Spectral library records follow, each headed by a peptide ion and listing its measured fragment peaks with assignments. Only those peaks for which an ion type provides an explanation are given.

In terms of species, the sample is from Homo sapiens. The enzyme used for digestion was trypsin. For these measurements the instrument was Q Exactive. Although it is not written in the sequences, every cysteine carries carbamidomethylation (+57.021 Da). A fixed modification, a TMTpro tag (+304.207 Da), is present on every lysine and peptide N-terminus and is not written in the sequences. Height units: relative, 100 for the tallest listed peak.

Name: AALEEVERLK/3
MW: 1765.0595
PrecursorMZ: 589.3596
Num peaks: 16
305.21 31 intact tag
360.76 28 y3^2
376.25 48 b1
447.29 38 b2
451.31 82 y1
474.81 39 y5^2
539.33 29 y6^2
560.37 39 b3
564.40 56 y2
658.38 8 b9^2
689.41 70 b4
695.91 18 y9^2
703.48 14 y3-17
818.46 100 b5
917.53 25 b6
1046.57 36 b7
Confidence: secure, 99%

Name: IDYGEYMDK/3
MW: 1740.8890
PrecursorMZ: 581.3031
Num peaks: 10
418.30 4 b1
451.32 26 y1
533.32 17 b2
566.35 59 y2
697.39 26 y3
753.41 18 b4
854.46 11 a5
860.45 4 y4
882.45 100 b5
1045.51 23 b6
Confidence: secure, 99%

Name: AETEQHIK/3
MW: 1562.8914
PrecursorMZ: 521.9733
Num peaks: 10
305.21 9 intact tag
376.25 8 b1
451.32 100 y1
505.29 19 b2
564.41 53 y2
588.33 5 b3-18
606.34 11 b3
701.46 19 y3
735.38 43 b4
863.44 75 b5
Confidence: secure, 99%

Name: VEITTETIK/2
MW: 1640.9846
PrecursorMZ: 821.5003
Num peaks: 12
305.21 37 intact tag
376.29 26 a1
404.28 37 b1
451.32 100 y1
533.33 37 b2
564.40 73 y2
646.41 31 b3
665.45 21 y3
895.54 31 y5
977.55 43 b6
996.59 35 y6
1238.72 49 y8
Confidence: secure, 99%